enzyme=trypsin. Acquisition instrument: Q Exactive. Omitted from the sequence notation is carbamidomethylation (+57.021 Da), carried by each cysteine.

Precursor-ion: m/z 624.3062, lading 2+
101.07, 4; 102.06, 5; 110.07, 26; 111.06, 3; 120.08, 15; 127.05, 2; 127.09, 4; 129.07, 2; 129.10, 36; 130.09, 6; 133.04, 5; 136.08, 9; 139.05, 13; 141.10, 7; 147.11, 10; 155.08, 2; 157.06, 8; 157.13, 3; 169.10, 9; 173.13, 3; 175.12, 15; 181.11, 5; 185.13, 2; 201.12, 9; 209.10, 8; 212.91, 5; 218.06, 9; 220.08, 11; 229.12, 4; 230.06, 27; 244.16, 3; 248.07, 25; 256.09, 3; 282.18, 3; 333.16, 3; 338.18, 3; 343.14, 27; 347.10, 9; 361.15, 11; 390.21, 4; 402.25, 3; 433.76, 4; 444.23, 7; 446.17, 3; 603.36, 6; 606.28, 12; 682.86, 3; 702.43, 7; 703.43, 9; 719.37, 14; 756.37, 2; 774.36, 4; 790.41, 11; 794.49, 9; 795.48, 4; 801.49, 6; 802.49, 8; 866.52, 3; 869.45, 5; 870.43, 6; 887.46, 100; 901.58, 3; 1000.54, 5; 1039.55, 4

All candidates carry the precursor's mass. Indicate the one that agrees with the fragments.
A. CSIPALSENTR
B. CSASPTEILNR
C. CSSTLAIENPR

Answer: A

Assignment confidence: high, 99%
What each peak is: 175.12 y1, 390.21 y3, 606.28 y5, 719.37 y6, 790.41 y7, 887.46 y8, 444.23 y8^2+, 1000.54 y9, 248.07 b2, 361.15 b3, 869.45 y8-H2O, 870.43 y8-NH3, 230.06 b2-H2O, 343.14 b3-H2O, 133.04 a1, 220.08 a2, 333.16 a3, 141.10 int PA-CO, 157.13 int AL-CO, 169.10 int PA, 173.13 int SI-CO, 185.13 int AL, 201.12 int SI, 282.18 int IPA, 102.06 immonium E